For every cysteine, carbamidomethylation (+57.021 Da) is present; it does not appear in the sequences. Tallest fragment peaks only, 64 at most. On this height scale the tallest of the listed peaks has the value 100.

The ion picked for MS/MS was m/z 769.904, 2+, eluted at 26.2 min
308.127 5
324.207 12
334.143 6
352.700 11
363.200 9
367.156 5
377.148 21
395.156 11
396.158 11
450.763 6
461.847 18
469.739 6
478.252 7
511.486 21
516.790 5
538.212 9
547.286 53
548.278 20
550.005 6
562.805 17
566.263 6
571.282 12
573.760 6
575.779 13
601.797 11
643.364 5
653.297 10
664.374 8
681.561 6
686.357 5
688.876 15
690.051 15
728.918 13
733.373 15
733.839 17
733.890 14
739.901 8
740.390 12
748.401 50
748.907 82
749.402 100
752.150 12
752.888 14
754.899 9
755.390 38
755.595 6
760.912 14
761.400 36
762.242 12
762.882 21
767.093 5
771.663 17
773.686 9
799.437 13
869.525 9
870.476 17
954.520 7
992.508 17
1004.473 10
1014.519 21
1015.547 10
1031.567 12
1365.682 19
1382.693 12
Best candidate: (carb)-TYSLGSALRPSTSR
Estimated probability: 35%
Peak labels:
mz,ion
363.200,y3
547.286,y5
1031.567,y10
308.127,b2
395.156,b3
992.508,b9
686.357,y6-NH3
799.437,y7-NH3
870.476,y8-NH3
1014.519,y10-NH3
688.876,y13-H2O²⁺
377.148,b3-H2O
367.156,a3
761.400,prec-NH3²⁺

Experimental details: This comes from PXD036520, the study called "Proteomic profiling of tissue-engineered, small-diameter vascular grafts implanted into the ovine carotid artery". The sample was obtained from Ovis aries. Protease for the digest: trypsin. MS/MS acquired on timsTOF Pro.